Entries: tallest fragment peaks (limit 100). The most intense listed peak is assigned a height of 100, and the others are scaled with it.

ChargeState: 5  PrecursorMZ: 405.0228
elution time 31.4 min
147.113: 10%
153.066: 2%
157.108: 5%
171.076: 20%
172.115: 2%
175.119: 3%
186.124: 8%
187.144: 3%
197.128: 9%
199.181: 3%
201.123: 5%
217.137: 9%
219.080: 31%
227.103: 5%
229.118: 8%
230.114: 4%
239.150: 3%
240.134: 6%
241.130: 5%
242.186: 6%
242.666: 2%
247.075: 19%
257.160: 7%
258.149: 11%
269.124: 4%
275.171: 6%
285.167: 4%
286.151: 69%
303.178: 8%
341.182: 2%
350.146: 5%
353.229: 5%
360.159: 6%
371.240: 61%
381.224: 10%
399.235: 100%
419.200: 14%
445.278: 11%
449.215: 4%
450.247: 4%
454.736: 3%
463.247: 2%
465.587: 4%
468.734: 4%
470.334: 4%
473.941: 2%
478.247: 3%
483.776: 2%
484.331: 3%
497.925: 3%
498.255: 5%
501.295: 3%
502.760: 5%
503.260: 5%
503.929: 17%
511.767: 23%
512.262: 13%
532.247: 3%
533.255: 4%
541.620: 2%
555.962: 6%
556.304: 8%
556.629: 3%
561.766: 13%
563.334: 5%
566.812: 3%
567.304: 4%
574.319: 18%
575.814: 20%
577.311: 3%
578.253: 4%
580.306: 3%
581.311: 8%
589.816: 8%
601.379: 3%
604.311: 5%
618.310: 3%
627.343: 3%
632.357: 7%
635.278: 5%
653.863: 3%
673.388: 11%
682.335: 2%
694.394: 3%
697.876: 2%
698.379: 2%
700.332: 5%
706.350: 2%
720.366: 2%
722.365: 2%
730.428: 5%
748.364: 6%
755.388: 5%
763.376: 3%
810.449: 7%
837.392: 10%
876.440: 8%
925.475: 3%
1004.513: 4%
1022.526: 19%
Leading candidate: REIIDMIKPDHVEGIQK
Confidence in the match: near certain, 99%
Monoisotopic mass: 2020.0775 Da
Bond coverage: 14 of 16
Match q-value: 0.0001
Measured neutral mass: 2020.078 Da
Assigned peaks: 147.113 (y1), 201.123 (internal ID-CO), 219.080 (internal DM-CO), 229.118 (internal ID), 242.186 (internal IK), 247.075 (internal DM), 257.160 (y2-H2O), 269.124 (b2-NH3), 275.171 (y2), 286.151 (b2), 341.182 (internal KPD), 350.146 (internal PDH), 360.159 (internal IDM), 371.240 (a3), 381.224 (b3-H2O), 399.235 (b3), 445.278 (y4), 449.215 (internal PDHV), 465.587 (y12+++), 502.760 (y9-H2O++), 503.260 (y9-H2O++ iso1), 503.929 (y13+++), 511.767 (y9++), 541.620 (y14+++), 556.304 (y5-H2O), 566.812 (y10-H2O++), 567.304 (y10-NH3++), 574.319 (y5), 575.814 (y10++), 578.253 (internal PDHVE), 627.343 (b5), 632.357 (y11++), 635.278 (internal PDHVEG), 673.388 (y6), 697.876 (y12++), 698.379 (y12++ iso1), 755.388 (y13++), 810.449 (y7), 925.475 (y8), 1004.513 (y9-H2O), 1022.526 (y9)

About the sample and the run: Sample from Mus musculus. Sample conditions: strain: B16F10; material: cells; genotype: stable expression of TurboID-MFN2; extract: streptavidin pull-down of biotinylated proteins. Digestion: trypsin. The instrument was Q Exactive, and the fragmentation method was HCD.